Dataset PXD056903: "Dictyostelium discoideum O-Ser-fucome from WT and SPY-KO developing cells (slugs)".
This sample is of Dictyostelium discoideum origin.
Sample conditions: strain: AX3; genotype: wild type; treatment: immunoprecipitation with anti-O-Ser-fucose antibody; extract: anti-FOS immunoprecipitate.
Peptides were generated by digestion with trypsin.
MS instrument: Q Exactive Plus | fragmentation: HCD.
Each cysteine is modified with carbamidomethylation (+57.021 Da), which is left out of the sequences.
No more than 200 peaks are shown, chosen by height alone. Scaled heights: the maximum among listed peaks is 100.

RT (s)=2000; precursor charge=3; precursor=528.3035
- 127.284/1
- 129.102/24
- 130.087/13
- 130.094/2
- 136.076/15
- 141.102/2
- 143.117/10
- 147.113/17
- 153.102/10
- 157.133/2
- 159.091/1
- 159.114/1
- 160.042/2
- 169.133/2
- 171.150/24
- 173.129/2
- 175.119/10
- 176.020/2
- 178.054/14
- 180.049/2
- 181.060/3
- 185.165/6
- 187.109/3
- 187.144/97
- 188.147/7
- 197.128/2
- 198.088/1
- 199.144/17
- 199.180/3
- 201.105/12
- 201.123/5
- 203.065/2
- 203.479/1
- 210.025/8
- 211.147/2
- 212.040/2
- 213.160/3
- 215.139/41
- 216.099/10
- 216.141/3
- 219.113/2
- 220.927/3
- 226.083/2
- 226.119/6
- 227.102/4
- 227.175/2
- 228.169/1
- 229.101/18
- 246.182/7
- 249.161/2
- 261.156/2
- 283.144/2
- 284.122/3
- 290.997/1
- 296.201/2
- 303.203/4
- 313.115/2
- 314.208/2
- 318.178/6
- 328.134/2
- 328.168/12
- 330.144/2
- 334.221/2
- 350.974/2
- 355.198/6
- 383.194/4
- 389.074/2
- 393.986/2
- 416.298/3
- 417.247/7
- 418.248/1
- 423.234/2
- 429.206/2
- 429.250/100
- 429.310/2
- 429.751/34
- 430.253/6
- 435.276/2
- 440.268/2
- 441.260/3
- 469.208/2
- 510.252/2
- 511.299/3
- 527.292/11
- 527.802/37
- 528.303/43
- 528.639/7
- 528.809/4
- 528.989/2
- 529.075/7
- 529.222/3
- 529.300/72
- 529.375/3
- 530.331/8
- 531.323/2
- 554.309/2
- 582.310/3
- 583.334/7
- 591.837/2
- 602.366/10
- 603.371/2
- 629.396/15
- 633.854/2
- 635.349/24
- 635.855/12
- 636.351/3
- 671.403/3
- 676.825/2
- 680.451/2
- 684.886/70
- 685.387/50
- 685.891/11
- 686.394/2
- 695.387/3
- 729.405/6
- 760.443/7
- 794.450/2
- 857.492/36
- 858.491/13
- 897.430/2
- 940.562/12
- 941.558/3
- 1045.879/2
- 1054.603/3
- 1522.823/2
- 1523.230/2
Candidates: {"TLVSQNPYHALLVK": "99%"}
Explained intensity: 41% | Cleavages seen: 8 of 13 | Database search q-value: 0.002 | Taxon: Dictyostelium discoideum
Marked peaks:
y1 147.113
y2 246.182
y6 680.451
y8 940.562
y9 1054.603
y10^2 591.837
y11^2 635.349
y12^2 684.886
b2 215.139
b3 314.208
y1-18 129.102
y1-17 130.087
y2-18 228.169
b2-18 197.128
a2 187.144
precursor^3 528.303
int(PYHALL) 695.387
Imm-Y 136.076
a2 13C 188.147
b2 13C 216.141
precursor^3 13C 528.639
y11^2 13C 635.855
y11^2 13C2 636.351
y12^2 13C 685.387
y12^2 13C2 685.891
y12^2 13C3 686.394
y8 13C 941.558